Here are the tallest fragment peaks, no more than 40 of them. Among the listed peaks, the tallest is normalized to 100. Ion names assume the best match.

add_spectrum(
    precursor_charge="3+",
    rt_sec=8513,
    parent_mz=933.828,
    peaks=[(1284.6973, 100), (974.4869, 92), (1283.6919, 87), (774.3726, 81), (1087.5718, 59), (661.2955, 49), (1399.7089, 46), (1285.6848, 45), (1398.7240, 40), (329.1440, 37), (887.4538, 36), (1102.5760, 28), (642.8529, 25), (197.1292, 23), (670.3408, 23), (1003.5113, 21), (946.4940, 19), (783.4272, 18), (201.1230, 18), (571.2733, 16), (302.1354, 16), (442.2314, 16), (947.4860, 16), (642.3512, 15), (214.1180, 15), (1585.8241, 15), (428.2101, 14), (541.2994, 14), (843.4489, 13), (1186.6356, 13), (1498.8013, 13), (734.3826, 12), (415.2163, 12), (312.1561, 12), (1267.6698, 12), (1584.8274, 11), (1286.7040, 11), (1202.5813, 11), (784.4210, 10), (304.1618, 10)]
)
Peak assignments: 304.1618 = y2+, 661.2955 = y5+, 774.3726 = y6+, 887.4538 = y7+, 974.4869 = y8+, 1087.5718 = y9+, 1186.6356 = y10+, 1283.6919 = y11+, 642.3512 = y11++, 1398.7240 = y12+, 1584.8274 = y14+, 214.1180 = b2+, 329.1440 = b3+, 428.2101 = b4+, 541.2994 = b5+, 670.3408 = b6+, 783.4272 = b7+, 946.4940 = b8+, 1003.5113 = b9+, 1102.5760 = b10+, 1284.6973 = b12-H2O+, 1285.6848 = b12-NH3+, 1498.8013 = b14-H2O+, 197.1292 = int. PV, 201.1230 = int. LS, 302.1354 = int. SVD, 312.1561 = int. VDP, 415.2163 = int. LSVD, 442.2314 = int. NDVL, 1585.8241 = y14+ M+1
Best match: VNDVLELYGVLSVDPVLSILNNEER
Reliability: 99%
PTMs: none | Theoretical neutral mass: 2798.4702 Da | Share of listed intensity explained: 85% | Cleavages seen: 19 of 24 | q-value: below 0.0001

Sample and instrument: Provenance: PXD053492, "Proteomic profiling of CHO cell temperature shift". organism=Cricetulus griseus. Experimental condition: strain: CHO-K1 (monoclonal antibody producing); material: cells; medium: SFM-II; treatment: temperature shift to 31 °C. The proteins had been digested by trypsin. How were the spectra acquired? On Orbitrap Eclipse, using HCD.